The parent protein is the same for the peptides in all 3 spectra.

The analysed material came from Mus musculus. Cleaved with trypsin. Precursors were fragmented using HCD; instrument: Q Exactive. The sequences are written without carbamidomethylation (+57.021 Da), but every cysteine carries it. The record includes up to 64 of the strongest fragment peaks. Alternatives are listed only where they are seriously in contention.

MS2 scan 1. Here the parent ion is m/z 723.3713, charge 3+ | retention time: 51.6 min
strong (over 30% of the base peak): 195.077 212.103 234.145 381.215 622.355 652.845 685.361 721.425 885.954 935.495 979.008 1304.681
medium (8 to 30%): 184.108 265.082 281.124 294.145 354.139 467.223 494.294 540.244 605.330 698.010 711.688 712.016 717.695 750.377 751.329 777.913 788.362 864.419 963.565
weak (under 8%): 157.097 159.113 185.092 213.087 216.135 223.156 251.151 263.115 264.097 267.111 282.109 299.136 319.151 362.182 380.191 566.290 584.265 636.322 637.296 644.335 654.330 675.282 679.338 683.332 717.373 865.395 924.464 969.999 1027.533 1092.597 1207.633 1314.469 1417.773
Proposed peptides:
#1 NPSVSEHLPDEK[GG]VQLFSK - confident
Identified fragments: y2+ (234.145), y3+ (381.215), y4+ (494.294), y5+ (622.355), y6+ (721.425), y7+ (963.565), y8+ (1092.597), y9+ (1207.633), y10+ (1304.681), y10++ (652.845), y11+ (1417.773), y12++ (777.913), y14++ (885.954), y15++ (935.495), y16++ (979.008), y17++ (1027.533), y17+++ (685.361), b2+ (212.103), b3+ (299.136), b7+ (751.329), b8+ (864.419), y2-H2O+ (216.135), y5-NH3+ (605.330), y10-NH3++ (644.335), y16-H2O++ (969.999), b2-NH3+ (195.077), b3-H2O+ (281.124), b3-NH3+ (282.109), b4-H2O+ (380.191), b5-H2O+ (467.223), a2+ (184.108), prec-H2O+++ (717.373), prec-NH3+++ (717.695), internal PS-CO (157.097), internal PS (185.092), internal PD (213.087), internal HL-CO (223.156), internal HL (251.151), internal EH (267.111), internal SEH (354.139), internal PDEK[GG] (584.265), internal PSVSEH (637.296), internal PDEK[GG]V (683.332)

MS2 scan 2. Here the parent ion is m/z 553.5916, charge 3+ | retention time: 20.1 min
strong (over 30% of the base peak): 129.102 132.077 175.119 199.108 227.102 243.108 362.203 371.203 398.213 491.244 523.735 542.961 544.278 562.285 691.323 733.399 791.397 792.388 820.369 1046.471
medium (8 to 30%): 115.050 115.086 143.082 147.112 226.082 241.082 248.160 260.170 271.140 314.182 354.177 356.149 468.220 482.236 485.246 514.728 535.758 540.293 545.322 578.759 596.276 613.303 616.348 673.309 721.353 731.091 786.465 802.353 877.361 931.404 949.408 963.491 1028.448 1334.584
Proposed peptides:
#1 NQK[GG]QPEEEAENTK - confident
Identified fragments: y1+ (147.112), y2+ (248.160), y3+ (362.203), y4+ (491.244), y5+ (562.285), y6+ (691.323), y7+ (820.369), y8+ (949.408), y9+ (1046.471), y9++ (523.735), b2+ (243.108), b3+ (485.246), b4+ (613.303), y1-H2O+ (129.102), y5-H2O+ (544.278), y6-H2O+ (673.309), y7-H2O+ (802.353), y8-H2O+ (931.404), y9-H2O+ (1028.448), y9-H2O++ (514.728), y10-H2O++ (578.759), b2-NH3+ (226.082), b3-NH3+ (468.220), b4-NH3+ (596.276), internal PE-CO (199.108), internal PE (227.102), internal QK[GG] (371.203)

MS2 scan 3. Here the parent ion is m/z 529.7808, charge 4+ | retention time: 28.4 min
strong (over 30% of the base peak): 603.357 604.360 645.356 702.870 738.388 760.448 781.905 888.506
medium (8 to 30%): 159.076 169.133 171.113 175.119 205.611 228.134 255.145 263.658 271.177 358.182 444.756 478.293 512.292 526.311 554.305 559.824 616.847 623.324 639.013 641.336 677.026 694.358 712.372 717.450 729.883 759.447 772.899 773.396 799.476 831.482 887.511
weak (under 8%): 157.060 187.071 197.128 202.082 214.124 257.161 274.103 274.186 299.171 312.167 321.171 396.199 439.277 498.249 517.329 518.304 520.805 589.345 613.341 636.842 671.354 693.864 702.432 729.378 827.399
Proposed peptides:
#1 SNRPVSADGNYRPLAK[GG]TR - confident
Identified fragments: y1+ (175.119), y3+ (518.304), y4+ (589.345), y6+ (799.476), y7++ (478.293), y8++ (559.824), y9++ (616.847), y10++ (645.356), y11++ (702.870), y12++ (738.388), y13++ (781.905), y16+++ (639.013), y17+++ (677.026), b2+ (202.082), b3+ (358.182), b5+ (554.305), b6+ (641.336), b6++ (321.171), b7+ (712.372), b8+ (827.399), y10-NH3++ (636.842), y11-H2O++ (693.864), y12-H2O++ (729.378), y13-H2O++ (772.899), y13-NH3++ (773.396), b6-H2O+ (623.324), b6-H2O++ (312.167), b7-H2O+ (694.358), a5+ (526.311), a6+ (613.341), internal SA (159.076), internal PV-CO (169.133), internal AD (187.071), internal PV (197.128), internal SAD (274.103), y12-H2O++ M+1 (729.883)

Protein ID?
Pericentriolar material 1 protein (Pcm1, Q9R0L6).